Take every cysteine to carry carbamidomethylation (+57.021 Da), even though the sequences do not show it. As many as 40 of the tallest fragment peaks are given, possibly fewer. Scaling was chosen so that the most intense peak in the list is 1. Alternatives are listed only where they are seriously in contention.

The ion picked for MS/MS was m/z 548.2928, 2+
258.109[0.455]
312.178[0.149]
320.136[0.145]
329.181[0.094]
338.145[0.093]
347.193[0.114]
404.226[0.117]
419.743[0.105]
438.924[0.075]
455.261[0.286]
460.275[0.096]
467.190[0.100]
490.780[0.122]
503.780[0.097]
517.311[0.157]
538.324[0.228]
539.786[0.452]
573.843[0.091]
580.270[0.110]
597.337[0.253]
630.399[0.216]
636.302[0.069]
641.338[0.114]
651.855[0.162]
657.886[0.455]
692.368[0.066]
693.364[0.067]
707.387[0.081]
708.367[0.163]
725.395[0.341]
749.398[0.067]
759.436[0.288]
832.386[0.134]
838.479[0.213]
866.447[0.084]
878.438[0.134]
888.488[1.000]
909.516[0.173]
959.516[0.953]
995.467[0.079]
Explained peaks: 258.109: b3 | 725.395: y6 | 455.261: y8 2+ | 597.337: y5 | 838.479: y7 | 909.516: y8 | 708.367: y6-NH3 | 878.438: b8 | 490.780: y9 2+ | 347.193: y3 | 419.743: y7 2+ | 460.275: y4 | 329.181: y3-H2O | 707.387: y6-H2O | 749.398: b7
Proposed peptides:
#1 N(deam)AAIQHIEAK 99%
Modifications: deamidation on N1
Formula: C47H78N14O16
Monoisotopic mass: 1094.5720 Da
Share of listed intensity explained: 33%
Bond coverage: 8 of 9
Species: Myxococcus xanthus
Order not shown by the fragments: A9-K10

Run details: Sample: Myxococcus xanthus DK 1622. The digestion used trypsin. Recorded with HCD fragmentation (instrument: Orbitrap Exploris 480).